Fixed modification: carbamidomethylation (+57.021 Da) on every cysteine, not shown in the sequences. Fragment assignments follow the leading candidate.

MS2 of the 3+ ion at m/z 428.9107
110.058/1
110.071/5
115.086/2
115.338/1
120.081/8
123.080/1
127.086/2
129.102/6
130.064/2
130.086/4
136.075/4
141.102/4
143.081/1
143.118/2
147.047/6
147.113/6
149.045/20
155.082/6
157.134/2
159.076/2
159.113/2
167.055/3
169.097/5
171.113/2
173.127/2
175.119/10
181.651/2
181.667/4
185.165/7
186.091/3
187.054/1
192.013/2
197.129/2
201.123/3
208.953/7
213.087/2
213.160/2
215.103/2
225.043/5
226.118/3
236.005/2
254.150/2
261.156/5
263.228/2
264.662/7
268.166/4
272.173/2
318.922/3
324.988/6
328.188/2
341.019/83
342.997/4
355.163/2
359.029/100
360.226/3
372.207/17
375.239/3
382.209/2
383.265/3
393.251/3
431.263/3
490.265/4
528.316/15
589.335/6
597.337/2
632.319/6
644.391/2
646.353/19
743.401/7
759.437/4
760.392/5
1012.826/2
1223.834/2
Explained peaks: 528.316: y5, 264.662: y5++, 129.102: y1-H2O, 147.113: y1, 261.156: y2, 130.086: y1-NH3, 360.226: y3, 431.263: y4, 215.103: b2, 355.163: b4-H2O
Proposed peptides:
1. VDASASLIPAVNK [strong]
Mods: none
Calculated mass: 1283.7085 Da
Error: +1.4 ppm
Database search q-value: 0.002
Taxon: Mycobacterium tuberculosis
Precursor neutral mass: 1283.710 Da
Order not shown by the fragments: V1-D2, A3-I8

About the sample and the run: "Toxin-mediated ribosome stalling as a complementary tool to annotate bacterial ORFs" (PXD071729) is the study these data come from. Source organism: Mycobacterium tuberculosis H37Rv. Proteins were cut into peptides with trypsin. These spectra were measured on Orbitrap Eclipse.